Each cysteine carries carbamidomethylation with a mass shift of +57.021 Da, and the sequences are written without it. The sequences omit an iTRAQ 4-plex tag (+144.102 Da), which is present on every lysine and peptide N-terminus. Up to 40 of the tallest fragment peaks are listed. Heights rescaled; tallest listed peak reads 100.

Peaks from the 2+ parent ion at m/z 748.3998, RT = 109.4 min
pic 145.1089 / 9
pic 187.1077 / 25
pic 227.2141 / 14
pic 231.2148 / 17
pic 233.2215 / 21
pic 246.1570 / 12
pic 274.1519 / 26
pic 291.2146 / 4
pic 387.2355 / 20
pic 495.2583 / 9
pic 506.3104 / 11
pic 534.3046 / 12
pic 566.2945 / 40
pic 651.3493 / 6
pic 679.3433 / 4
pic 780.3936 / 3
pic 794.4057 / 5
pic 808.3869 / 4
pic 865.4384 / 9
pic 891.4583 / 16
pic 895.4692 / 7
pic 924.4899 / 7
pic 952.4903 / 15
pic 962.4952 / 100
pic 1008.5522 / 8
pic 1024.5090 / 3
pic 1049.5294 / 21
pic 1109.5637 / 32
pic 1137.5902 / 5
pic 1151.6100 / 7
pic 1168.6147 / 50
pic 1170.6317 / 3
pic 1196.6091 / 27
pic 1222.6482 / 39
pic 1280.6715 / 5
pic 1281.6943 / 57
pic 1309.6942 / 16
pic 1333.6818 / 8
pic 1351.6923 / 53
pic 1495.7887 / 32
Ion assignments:
- whole tag, 145.1089
- y2, 187.1077
- a1, 246.1570
- b1, 274.1519
- b2, 387.2355
- a3, 506.3104
- b3, 534.3046
- y7, 794.4057
- y8, 865.4384
- a7, 924.4899
- b7, 952.4903
- y9, 962.4952
- y10, 1109.5637
- a9, 1168.6147
- b9, 1196.6091
- y11, 1222.6482
- a10, 1281.6943
- b10, 1309.6942
- prec, 1495.7887
Assignment: ELFPAVEPFLPA and a sodium ion in place of a proton (+21.982 Da), position not fixed by the fragments
Match confidence: very likely
Other candidates: none

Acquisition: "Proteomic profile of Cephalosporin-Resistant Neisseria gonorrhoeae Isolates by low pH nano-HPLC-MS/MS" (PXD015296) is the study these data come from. This one is from Neisseria gonorrhoeae. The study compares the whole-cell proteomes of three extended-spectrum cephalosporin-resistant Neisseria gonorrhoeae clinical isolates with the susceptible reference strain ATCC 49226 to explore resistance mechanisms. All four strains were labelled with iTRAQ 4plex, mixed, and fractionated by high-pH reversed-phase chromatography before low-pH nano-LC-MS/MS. Sample conditions: material: cells; medium: GC agar; time: 20 h growth; extract: whole-cell lysate, tryptic peptides; itraq channels: reference strain ATCC 49226 (114) and three cephalosporin-resistant clinical isolates (115, 116, 117). Proteolysis: trypsin. Mass spectrometer: Q Exactive.